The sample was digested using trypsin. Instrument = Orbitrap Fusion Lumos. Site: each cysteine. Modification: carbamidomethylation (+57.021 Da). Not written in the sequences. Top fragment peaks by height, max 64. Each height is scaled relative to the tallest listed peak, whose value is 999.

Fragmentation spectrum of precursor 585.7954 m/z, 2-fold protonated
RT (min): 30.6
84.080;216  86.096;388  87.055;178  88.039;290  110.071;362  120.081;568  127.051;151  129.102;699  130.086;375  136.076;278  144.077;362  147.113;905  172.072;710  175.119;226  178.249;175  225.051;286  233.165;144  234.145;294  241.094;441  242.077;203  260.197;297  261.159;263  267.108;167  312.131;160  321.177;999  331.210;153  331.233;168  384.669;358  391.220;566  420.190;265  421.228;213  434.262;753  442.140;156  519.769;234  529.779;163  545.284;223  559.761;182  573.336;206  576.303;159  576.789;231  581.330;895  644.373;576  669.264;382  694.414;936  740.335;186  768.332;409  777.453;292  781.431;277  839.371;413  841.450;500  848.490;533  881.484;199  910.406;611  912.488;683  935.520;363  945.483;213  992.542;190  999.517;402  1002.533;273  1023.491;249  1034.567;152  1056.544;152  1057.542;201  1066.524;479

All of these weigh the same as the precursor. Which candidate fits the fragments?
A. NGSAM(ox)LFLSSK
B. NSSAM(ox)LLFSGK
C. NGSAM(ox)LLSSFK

The answer is A.

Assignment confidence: high, 99%
Peaks accounted for:
- 147.113: y(1)
- 234.145: y(2)
- 321.177: y(3)
- 434.262: y(4)
- 581.330: y(5)
- 694.414: y(6)
- 841.450: y(7)
- 421.228: y(7)++
- 912.488: y(8)
- 999.517: y(9)
- 1056.544: y(10)
- 172.072: b(2)
- 129.102: y(1)-H2O
- 130.086: y(1)-NH3
- 777.453: y(7)-CH4SO
- 848.490: y(8)-CH4SO
- 935.520: y(9)-CH4SO
- 992.542: y(10)-CH4SO
- 519.769: y(10)-H2O++
- 241.094: b(3)-H2O
- 242.077: b(3)-NH3
- 312.131: b(4)-H2O
- 87.055: a(1)
- 144.077: a(2)
- 576.789: parent-H2O++
- 84.080: immonium K-NH3
- 86.096: immonium L/I
- 120.081: immonium F
Further peaks fit a co-eluting peptide: IFEHALEVGR/2 at m/z 585.82, with y(1) 175.119, b(2) 261.159, y(3) 331.210, y(5) 573.336, y(6) 644.373, y(7) 781.431, y(9) 1057.542